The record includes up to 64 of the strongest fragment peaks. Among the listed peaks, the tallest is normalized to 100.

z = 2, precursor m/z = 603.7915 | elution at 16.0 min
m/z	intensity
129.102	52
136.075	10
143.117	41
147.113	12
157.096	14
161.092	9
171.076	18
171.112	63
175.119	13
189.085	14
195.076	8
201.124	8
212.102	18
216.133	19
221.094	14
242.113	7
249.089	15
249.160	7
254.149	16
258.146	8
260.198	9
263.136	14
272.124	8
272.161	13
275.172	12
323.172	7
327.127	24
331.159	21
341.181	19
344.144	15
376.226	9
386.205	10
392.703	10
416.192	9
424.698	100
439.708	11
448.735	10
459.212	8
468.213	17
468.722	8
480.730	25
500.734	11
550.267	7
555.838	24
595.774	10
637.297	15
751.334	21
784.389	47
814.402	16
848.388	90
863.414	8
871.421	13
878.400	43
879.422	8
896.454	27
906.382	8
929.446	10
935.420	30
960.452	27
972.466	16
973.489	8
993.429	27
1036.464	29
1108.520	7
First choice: VATSPNSDM[+15.9949]LR, 0.99
PTMs: oxidation on M9 | Monoisotopic mass: 1205.5710 Da | Intensity explained: 51% | Bond coverage: 7 of 10 | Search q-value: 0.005 | Specificity: one end was not made by the enzyme
Peaks accounted for: 175.119 [y1], 550.267 [y4], 637.297 [y5], 751.334 [y6], 848.388 [y7], 424.698 [y7++], 935.420 [y8], 468.213 [y8++], 1036.464 [y9], 171.112 [b2], 272.161 [b3], 784.389 [y7-CH4SO], 416.192 [y7-NH3++], 871.421 [y8-CH4SO], 459.212 [y8-H2O++], 972.466 [y9-CH4SO], 254.149 [b3-H2O], 341.181 [b4-H2O], 143.117 [a2], 161.092 [int(TS-CO)], 171.076 [int(TS-H2O)], 189.085 [int(TS)], 212.102 [int(PN)]

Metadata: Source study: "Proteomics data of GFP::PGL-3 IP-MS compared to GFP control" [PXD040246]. Sample origin: Caenorhabditis elegans. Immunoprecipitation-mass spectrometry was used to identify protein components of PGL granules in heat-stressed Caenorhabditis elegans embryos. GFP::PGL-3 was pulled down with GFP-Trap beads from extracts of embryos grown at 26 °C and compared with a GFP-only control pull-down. Sample details: material: embryos; treatment: heat stress (26 °C); extract: GFP-Trap immunoprecipitation. Protease for the digest: trypsin. MS instrument: Orbitrap Exploris 480 | fragmentation: HCD.